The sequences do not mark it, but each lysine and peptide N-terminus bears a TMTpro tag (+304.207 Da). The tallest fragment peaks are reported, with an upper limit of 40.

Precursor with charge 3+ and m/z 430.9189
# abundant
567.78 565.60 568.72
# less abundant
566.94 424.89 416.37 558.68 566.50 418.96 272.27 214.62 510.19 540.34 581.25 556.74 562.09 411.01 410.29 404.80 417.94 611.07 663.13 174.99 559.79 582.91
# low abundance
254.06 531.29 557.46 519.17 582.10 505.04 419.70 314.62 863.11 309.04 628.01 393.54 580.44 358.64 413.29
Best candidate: LSGTAERPR
Match probability: 99%
Also possible: none close
Mods: only the fixed ones | Elemental formula: C48[13C]7H96N16[15N]2O17 | Precursor error: -2.1 ppm | Bond coverage: 7 of 8 | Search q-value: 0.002 | Order not shown by the fragments: A5-E6
Peak assignments: 174.99: y1, 214.62: y3(2+), 628.01: y5, 314.62: y5(2+), 393.54: y7(2+), 417.94: b1, 505.04: b2, 562.09: b3, 663.13: b4, 863.11: b6, 510.19: b7(2+), 558.68: b8(2+), 411.01: y3-NH3, 611.07: y5-NH3, 358.64: b5-H2O(2+), 424.89: precursor-H2O(3+)

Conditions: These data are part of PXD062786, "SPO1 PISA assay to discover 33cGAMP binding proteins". Sample species: Bacillus phage SPO1. Conditions of this sample: material: phage-infected cell lysate; extract: soluble protein after heat treatment (PISA); multiplexed conditions: buffer control, 3′3′-cGAMP 200 µM, 3′3′-cGG 200 µM; heat gradient 48–58 °C. The sample was digested using trypsin. Run on Orbitrap Eclipse, fragmented with CID. Low-resolution MS/MS; allow 0.5 m/z on fragment masses.